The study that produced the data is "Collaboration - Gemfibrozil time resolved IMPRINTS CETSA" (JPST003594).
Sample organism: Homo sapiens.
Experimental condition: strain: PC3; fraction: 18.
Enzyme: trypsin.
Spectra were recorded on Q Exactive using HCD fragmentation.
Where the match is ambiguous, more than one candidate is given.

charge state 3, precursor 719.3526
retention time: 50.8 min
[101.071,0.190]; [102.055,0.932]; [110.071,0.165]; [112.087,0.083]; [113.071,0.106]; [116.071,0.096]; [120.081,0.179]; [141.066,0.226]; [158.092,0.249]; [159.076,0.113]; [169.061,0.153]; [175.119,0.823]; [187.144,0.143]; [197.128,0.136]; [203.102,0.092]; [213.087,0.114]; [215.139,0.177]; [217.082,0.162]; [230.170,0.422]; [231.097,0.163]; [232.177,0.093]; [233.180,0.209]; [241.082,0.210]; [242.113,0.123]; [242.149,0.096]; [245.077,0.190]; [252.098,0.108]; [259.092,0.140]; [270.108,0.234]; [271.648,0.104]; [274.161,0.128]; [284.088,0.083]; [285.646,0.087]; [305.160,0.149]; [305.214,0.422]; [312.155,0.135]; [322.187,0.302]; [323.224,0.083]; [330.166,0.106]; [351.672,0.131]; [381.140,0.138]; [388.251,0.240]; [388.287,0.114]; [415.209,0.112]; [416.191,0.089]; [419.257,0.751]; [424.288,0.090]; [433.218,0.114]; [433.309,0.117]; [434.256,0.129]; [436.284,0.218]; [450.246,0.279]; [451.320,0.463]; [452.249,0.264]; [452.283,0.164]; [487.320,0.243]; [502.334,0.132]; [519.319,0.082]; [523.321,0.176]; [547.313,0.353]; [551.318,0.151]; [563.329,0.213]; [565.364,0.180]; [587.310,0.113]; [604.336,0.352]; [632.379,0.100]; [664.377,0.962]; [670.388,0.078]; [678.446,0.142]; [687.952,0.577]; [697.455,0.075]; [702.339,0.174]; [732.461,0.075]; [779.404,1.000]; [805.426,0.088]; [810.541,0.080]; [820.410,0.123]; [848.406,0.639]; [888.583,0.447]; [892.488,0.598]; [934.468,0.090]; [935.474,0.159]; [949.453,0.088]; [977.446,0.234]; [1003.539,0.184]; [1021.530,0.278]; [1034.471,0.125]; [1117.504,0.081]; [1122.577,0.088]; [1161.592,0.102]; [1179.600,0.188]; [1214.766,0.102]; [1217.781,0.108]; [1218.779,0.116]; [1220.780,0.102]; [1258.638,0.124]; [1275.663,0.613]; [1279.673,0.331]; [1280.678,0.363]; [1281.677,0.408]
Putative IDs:
  (tmtpro)-NQGDEEGTEIDTLQFR: 0.99
Modifications: a TMTpro tag on the N-terminus
Molecular formula: C84[13C]7H143N23[15N]2O35
Theoretical neutral mass: 2155.0354 Da
Precursor mass error: +0.3 ppm
Share of listed intensity explained: 47%
Bonds covered: 14 of 15
Species: Homo sapiens
Observed mass: 2155.036 Da
Residues the ladder does not order: D4-E5
Fragment assignments: 175.12 y1, 322.19 y2, 450.25 y3, 563.33 y4, 664.38 y5, 779.40 y6, 892.49 y7, 1021.53 y8, 1122.58 y9, 1179.60 y10, 419.26 b1, 547.31 b2, 604.34 b3, 848.41 b5, 977.45 b6, 1034.47 b7, 158.09 y1-NH3, 305.16 y2-NH3, 433.22 y3-NH3, 1161.59 y10-H2O, 587.31 b3-NH3, 702.34 b4-NH3, 1117.50 b8-H2O, 519.32 a2, 820.41 a5, 949.45 a6, 312.16 internal IDT-H2O, 330.17 internal IDT, 101.07 immonium Q, 102.06 immonium E, 112.09 immonium R-NH3, 120.08 immonium F, 305.21 intact tag